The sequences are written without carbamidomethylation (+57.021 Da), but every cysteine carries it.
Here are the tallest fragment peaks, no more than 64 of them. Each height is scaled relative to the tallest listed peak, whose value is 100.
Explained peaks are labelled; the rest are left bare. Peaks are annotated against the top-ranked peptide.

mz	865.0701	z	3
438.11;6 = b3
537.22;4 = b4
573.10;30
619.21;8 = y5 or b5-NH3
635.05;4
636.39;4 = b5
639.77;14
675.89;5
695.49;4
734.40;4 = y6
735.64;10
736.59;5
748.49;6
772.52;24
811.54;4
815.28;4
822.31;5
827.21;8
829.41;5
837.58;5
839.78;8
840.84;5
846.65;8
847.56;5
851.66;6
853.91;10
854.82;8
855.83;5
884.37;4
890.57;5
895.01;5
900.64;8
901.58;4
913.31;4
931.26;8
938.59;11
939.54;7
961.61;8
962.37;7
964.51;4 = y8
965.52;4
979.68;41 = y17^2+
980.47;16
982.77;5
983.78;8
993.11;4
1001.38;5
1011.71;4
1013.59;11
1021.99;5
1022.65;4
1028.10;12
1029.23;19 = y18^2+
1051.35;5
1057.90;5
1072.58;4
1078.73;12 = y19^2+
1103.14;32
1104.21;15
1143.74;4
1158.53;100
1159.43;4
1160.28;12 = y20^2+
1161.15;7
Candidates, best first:
* NCYVVPHNESSDQVMVDVVHHK, probability 90%
Chemical formula: C110H169N33O36S2; Theoretical neutral mass: 2592.1849 Da; Error: +1.4 ppm; Matched intensity: 18%; Bonds covered: 6 of 21; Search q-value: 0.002; Protein match: Eukaryotic translation initiation factor 3 subunit F (CHLRE_16g654500v5, A0A2K3CT30); Position in protein: 55-76; Residues whose order the peaks leave open: N1-C2, P6-V14, M15-V16, D17-K22

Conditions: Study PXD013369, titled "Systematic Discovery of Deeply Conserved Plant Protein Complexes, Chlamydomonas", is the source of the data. The sample analysed here came from Chlamydomonas reinhardtii. The sample: run type: fraction series; strain: UTEX 2337 (cell wall-less); material: whole cells; extract: nuclear extract (CelLytic PN kit); method: size exclusion fractionation (BioSep-SEC-s4000), Orbitrap Fusion; fraction: 27. The peptides result from digestion with trypsin. Low-resolution MS/MS; allow 0.5 m/z on fragment masses.